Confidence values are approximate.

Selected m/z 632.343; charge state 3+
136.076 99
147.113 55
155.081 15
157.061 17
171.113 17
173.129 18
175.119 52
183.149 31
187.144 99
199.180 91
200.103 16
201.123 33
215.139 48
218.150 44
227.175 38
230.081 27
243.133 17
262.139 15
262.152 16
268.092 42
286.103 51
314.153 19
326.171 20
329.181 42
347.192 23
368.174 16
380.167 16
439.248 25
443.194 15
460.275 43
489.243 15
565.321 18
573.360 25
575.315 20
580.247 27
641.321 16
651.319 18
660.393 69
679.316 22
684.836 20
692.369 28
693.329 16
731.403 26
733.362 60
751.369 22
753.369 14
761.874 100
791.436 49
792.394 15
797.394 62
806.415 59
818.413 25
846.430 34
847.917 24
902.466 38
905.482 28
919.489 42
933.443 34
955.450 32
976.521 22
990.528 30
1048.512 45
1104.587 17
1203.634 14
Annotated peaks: 147.113 (y1) | 171.113 (VA internal) | 199.180 (a2) | 200.103 (AQ internal) | 201.123 (y2-NH3) | 215.139 (LE-CO internal) | 218.150 (y2) | 227.175 (b2) | 243.133 (LE internal) | 329.181 (y3-H2O) | 347.192 (y3) | 380.167 (HQN internal) | 460.275 (y4) | 573.360 (y5) | 660.393 (y6) | 692.369 (b6) | 791.436 (y7) | 806.415 (b7) | 902.466 (y8-NH3) | 905.482 (b8) | 919.489 (y8) | 976.521 (b9) | 990.528 (y9) | 1104.587 (b10) | 1203.634 (y11)
Top candidate: ILEAHQNVAQMSLIEAK, secure, 99%
Molecular formula: C82H139N23O26S | Monoisotopic mass: 1893.9982 Da | Explained intensity: 42% | Source protein: PH domain-containing protein (fermt2, A0A8C4EDD3) | Protein positions: 598-614 | Protein's organism: Dicentrarchus labrax | Measured neutral mass: 1894.007 Da

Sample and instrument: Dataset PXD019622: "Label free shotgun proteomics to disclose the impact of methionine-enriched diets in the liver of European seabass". Origin (species): Dicentrarchus labrax. Recorded for this sample: material: liver; time: 85 days of feeding. The sample was digested using trypsin. Instrument: Q Exactive.